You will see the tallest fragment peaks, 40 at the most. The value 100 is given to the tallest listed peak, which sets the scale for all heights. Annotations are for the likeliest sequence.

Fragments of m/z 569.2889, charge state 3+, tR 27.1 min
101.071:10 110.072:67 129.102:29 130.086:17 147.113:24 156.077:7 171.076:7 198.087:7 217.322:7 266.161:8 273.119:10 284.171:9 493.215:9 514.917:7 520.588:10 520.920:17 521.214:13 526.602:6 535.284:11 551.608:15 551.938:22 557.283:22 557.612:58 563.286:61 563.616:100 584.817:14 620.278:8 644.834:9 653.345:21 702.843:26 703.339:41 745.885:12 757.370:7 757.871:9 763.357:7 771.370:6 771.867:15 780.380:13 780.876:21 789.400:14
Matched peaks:
147.113  y1
284.171  y2
535.284  y9²⁺
584.817  y10²⁺
653.345  y11²⁺
745.885  y13²⁺
789.400  y14²⁺
526.602  y14³⁺
273.119  b3
780.380  b14²⁺
129.102  y1-H2O
130.086  y1-NH3
266.161  y2-H2O
644.834  y11-NH3²⁺
198.087  b2-H2O
521.214  b5-NH3
620.278  b6-NH3
702.843  b13-H2O²⁺
703.339  b13-NH3²⁺
771.370  b14-H2O²⁺
771.867  b14-NH3²⁺
101.071  a1
563.286  precursor-H2O³⁺
563.616  precursor-NH3³⁺
110.072  Imm-H
780.876  b14²⁺ 13C
Rank 1: QSGQHVMVRTSPNHK
Chance of being right: 99%
Close rivals: none found
Modified residues: none; Formula: C70H116N26O22S; Calculated mass: 1704.8478 Da; Mass error: -1.7 ppm; Matched intensity: 74%; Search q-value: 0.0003; Protein match: Vesicle-fusing ATPase (Nsf, P46460); Precursor neutral mass: 1704.845 Da

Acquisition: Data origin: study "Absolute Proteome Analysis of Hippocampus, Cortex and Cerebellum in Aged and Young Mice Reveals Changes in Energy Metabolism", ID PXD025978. The material is from Mus musculus. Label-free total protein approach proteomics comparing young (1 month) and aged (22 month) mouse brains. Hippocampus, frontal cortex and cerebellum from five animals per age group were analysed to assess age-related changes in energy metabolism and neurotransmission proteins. The sample: strain: C57BL/10J; extract: SDS lysate, MED FASP LysC and trypsin digest. Protease: trypsin. Acquisition details: instrument Q Exactive HF, fragmentation HCD.